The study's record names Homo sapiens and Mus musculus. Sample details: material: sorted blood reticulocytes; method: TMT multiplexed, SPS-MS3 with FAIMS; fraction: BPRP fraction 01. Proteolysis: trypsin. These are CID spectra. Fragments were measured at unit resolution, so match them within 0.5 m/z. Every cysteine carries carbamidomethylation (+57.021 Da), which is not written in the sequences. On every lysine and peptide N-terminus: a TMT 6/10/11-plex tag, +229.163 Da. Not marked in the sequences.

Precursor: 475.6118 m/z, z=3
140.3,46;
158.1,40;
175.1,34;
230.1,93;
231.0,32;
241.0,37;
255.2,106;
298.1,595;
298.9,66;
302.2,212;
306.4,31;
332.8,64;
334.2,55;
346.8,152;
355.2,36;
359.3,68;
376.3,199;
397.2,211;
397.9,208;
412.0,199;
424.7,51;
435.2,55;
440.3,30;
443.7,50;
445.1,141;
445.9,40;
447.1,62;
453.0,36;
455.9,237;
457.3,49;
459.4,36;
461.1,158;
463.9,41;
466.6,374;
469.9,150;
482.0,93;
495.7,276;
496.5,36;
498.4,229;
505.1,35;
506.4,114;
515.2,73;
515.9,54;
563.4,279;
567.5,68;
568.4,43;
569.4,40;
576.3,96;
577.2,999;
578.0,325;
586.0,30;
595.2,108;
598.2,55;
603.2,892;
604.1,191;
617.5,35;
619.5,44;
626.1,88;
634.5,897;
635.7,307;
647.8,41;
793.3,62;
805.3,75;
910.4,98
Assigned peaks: 175.1 = y1, 255.2 = y2-NH3, 302.2 = y5(2+), 412.0 = b5(2+), 435.2 = y3, 455.9 = y8(2+), 469.9 = parent-H2O(3+), 495.7 = b7(2+), 498.4 = b2-NH3, 506.4 = y4, 515.2 = b2, 577.2 = b8(2+), 595.2 = b3-NH3, 603.2 = y5, 604.1 = y5+i, 626.1 = b9(2+), 910.4 = y8
Possible identities:
1) ERPPLPAYPR (very high)
Modifications: only the fixed ones; Theoretical neutral mass: 1423.8139 Da; Matched intensity: 42%; Cleavages seen: 6 of 9; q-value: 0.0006